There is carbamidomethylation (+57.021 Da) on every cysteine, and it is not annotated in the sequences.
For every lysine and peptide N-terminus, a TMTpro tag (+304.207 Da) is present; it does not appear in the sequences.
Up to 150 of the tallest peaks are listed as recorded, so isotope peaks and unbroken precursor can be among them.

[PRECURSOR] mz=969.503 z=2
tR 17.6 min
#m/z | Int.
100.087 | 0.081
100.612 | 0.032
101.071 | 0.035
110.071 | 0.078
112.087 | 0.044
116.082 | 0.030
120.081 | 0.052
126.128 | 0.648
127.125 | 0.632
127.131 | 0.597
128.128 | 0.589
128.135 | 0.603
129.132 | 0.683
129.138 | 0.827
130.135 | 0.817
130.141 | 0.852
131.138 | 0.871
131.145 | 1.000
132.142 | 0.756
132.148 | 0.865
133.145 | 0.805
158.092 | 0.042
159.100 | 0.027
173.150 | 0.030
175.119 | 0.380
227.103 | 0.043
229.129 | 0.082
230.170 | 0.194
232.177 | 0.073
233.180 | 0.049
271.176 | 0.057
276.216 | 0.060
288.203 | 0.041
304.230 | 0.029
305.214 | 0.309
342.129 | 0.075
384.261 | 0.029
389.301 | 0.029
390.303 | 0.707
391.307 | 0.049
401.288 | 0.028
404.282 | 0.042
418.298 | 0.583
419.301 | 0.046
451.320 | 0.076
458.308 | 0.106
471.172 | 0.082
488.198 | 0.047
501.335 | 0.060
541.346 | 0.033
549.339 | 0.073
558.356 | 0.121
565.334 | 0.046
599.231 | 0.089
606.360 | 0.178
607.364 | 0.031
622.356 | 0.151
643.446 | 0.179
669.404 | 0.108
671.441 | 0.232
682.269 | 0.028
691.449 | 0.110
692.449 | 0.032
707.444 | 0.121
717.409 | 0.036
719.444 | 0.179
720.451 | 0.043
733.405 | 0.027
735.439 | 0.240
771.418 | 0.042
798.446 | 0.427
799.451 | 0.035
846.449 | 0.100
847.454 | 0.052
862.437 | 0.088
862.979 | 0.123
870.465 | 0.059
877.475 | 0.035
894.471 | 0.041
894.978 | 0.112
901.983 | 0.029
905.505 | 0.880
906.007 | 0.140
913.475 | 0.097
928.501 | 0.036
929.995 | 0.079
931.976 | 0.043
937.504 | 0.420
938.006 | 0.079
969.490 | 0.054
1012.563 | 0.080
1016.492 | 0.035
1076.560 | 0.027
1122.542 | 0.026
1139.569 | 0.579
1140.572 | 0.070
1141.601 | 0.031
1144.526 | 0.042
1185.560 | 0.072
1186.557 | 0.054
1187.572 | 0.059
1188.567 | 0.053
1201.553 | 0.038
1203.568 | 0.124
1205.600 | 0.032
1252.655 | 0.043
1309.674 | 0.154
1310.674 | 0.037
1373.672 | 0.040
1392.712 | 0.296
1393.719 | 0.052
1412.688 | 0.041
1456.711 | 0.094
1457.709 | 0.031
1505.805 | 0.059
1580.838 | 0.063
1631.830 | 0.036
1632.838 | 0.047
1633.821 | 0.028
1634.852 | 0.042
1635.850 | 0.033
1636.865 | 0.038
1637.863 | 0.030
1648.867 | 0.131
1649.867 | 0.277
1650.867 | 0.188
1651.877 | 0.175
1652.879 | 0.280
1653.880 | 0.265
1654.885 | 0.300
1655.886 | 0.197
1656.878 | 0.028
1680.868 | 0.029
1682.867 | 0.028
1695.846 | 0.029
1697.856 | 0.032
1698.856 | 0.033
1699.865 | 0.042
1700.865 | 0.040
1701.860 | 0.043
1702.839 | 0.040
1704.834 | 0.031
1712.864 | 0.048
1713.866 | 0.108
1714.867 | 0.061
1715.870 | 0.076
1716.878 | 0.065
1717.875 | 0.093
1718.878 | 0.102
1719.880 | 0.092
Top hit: IM(ox)GIPEDEQM(ox)GLLR 98%
Modifications: oxidation on M2 and oxidation on M10
Molecular formula: C76[13C]7H141N19[15N]2O27S2
Calculated mass: 1936.9923 Da
Intensity explained: 69%
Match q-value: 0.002
Protein match: Myosin-9 (Myh9, Q8VDD5)
Organism: Mus musculus
Neutral mass: 1936.991 Da
Order taken from the database: P5-D7, Q9-M10
Fragment ions: 101.071 is immonium Q; 112.087 is immonium R-NH3; 126.128 is reporter; 127.125 is reporter; 127.131 is reporter; 128.128 is reporter; 128.135 is reporter; 129.132 is reporter; 129.138 is reporter; 130.135 is reporter; 130.141 is reporter; 131.138 is reporter; 131.145 is reporter; 132.142 is reporter; 132.148 is reporter; 133.145 is reporter; 158.092 is y(1)-NH3; 175.119 is y(1); 271.176 is y(2)-NH3; 288.203 is y(2); 305.214 is intact tag; 342.129 is internal-PED; 384.261 is y(3)-NH3; 390.303 is a(1); 391.307 is a(1) isotope; 401.288 is y(3); 418.298 is b(1); 419.301 is b(1) isotope; 458.308 is y(4); 471.172 is internal-PEDE; 501.335 is b(2)-CH4SO; 541.346 is y(5)-CH4SO; 558.356 is b(3)-CH4SO; 565.334 is b(2); 599.231 is internal-PEDEQ; 622.356 is b(3); 669.404 is y(6)-CH4SO; 671.441 is b(4)-CH4SO; 707.444 is a(4); 733.405 is y(6); 735.439 is b(4); 798.446 is y(7)-CH4SO; 799.451 is y(7)-CH4SO isotope; 862.437 is y(7); 913.475 is y(8)-CH4SO; 937.504 is precursor-CH4SO++; 938.006 is precursor-CH4SO++ isotope; 1012.563 is b(7)-CH4SO; 1076.560 is b(7); 1139.569 is y(10)-CH4SO; 1140.572 is y(10)-CH4SO isotope; 1141.601 is b(8)-CH4SO; 1185.560 is y(10)-H2O; 1186.557 is y(10)-H2O isotope; 1203.568 is y(10); 1205.600 is b(8); 1252.655 is y(11)-CH4SO; 1309.674 is y(12)-CH4SO; 1310.674 is y(12)-CH4SO isotope; 1373.672 is y(12); 1456.711 is y(13)-CH4SO; 1457.709 is y(13)-CH4SO isotope

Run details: The origin of the sample is Mus musculus. The study profiles the proteome and phosphoproteome of murine hematopoietic progenitor cells carrying different Csnk1a1 genotypes: wild type, heterozygous floxed, Cre-excised haploinsufficient (modelling del(5q) MDS) and the E98V point mutant. All genotypes were multiplexed with TMTpro 16-plex labelling, and the pooled peptides were high-pH fractionated, with phosphopeptides enriched for the phosphoproteome. Conditions of this sample: material: hematopoietic progenitor cells; extract: total proteome; mixed genotypes: Csnk1a1 wild type, heterozygous floxed, haploinsufficient, E98V mutant; fraction: 28. Digestion: trypsin. The measurements used Orbitrap Exploris 480 as the mass spectrometer and HCD for fragmentation.